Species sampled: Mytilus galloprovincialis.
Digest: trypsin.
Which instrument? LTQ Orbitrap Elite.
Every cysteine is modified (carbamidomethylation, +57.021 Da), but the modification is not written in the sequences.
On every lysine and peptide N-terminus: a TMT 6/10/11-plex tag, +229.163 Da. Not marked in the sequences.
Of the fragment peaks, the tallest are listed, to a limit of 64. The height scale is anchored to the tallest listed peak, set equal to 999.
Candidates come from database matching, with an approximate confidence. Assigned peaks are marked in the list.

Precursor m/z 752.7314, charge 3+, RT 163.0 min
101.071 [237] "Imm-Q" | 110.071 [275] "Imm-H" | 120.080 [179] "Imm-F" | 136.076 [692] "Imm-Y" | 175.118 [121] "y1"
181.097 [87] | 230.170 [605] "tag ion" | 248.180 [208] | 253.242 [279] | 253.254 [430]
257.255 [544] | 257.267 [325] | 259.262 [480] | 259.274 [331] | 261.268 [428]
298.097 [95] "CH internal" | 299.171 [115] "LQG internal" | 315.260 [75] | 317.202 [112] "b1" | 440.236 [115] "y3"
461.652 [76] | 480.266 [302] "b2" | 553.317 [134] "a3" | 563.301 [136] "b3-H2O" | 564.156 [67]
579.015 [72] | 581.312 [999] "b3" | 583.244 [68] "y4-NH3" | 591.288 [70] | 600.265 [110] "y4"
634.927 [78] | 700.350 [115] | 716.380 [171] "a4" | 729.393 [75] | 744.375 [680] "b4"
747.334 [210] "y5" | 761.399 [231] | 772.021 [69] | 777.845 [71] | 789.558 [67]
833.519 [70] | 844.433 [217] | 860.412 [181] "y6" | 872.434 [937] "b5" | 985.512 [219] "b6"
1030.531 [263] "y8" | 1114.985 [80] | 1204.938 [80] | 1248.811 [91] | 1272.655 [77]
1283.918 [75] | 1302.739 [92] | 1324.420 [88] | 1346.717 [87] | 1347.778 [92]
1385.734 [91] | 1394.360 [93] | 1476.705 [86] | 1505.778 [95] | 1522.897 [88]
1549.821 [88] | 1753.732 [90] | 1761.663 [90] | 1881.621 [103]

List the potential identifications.
SYTYQILQGILFCHQR (confidence 99%)